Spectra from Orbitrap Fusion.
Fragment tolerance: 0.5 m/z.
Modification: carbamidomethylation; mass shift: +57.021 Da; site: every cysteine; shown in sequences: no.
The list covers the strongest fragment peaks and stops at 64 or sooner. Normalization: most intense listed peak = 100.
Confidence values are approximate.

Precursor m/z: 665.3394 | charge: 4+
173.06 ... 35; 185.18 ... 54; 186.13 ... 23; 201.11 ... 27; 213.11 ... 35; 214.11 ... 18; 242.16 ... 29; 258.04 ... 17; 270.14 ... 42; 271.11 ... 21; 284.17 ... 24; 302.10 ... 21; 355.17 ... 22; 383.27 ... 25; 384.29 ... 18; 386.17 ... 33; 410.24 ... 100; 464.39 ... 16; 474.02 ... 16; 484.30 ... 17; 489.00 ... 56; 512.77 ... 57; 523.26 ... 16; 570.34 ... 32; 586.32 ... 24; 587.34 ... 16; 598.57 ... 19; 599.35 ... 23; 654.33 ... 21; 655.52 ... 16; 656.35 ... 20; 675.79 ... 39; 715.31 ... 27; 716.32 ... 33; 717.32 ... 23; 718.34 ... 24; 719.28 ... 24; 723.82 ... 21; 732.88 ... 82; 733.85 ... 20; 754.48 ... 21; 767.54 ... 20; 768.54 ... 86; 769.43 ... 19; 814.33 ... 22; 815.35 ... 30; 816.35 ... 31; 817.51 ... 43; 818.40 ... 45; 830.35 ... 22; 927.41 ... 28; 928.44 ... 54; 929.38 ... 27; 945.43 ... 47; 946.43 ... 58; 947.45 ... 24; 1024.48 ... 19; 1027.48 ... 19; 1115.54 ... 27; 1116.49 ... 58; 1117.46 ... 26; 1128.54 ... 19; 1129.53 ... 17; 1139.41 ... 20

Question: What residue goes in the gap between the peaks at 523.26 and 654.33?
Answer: The gap comes to 131.07. The residue that fits is methionine (M), residue mass 131.04.

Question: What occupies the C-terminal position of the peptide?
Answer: Residue: lysine (K).

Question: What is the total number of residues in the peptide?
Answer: Its length is 26 residues.

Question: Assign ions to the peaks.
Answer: y2 +SK[Label:13C(6)15N(2)] 242.16; y4 +PA 410.24; y5 +I 523.26; y6 +M 654.33; y7 +I 767.54; b8 830.35; b9^2 +H 484.30; b11 +GD 1139.41; b11^2 570.34; b14^2 +GPG 675.79; b15^2 +N 732.88; b16^2 +A 768.54; b19^2 +VQE 946.43; b15^3 or b5 489.00; y9 or b10 1024.48

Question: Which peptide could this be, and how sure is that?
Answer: GR[Label:13C(6)15N(4)]PAPGFHHGDGPGNAVQEIMIPASK[Label:13C(6)15N(2)]
Reliability: 99%

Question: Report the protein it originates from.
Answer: Far upstream element-binding protein 1 (FUBP1, Q96AE4), residues 171 to 196.

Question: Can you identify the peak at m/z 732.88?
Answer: mz=732.88; ion=b15^2; description=the first 15 residues (GRPAPGFHHGDGPGN), charge 2+